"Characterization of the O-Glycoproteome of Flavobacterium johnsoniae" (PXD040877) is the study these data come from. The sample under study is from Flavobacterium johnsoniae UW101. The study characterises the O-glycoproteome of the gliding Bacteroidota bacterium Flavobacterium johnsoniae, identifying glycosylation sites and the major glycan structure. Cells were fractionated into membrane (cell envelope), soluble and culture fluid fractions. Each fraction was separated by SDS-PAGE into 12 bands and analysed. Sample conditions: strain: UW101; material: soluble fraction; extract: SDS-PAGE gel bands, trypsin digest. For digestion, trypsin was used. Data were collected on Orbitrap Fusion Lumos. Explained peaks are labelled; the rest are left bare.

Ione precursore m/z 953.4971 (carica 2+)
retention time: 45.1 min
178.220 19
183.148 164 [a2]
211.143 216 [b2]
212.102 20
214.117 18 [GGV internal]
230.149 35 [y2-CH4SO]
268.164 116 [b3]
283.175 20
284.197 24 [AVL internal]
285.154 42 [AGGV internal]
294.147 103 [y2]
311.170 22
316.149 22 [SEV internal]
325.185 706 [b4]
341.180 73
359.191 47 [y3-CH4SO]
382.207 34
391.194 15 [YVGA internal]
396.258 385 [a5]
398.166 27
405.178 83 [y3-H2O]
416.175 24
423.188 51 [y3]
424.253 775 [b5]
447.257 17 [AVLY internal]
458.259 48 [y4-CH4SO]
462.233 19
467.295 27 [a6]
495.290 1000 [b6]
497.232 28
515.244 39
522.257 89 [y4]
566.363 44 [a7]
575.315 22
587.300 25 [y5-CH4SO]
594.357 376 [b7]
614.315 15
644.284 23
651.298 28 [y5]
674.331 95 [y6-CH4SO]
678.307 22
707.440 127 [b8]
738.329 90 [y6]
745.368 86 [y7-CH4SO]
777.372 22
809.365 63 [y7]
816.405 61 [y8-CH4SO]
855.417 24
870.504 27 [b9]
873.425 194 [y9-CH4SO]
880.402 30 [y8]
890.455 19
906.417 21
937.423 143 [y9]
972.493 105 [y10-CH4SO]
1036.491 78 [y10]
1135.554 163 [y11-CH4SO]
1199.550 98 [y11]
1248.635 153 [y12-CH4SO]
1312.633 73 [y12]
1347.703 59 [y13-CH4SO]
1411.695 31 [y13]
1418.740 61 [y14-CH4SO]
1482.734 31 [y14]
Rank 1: (+26)-LAGGVAVLYVGAASEVEM(ox)K
Confidence: 90%
Mods: an acetaldehyde adduct on the N-terminus and oxidation on M18
Calculated monoisotopic mass: 1904.9918 Da
Precursor error: -6.3 ppm
Explained intensity: 93%
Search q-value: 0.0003
Source protein: Chaperonin GroEL (groEL, A5FIV1)
Protein positions: 372-390
Species: Flavobacterium johnsoniae
Residues the ladder does not order: L1-A2, M18-K19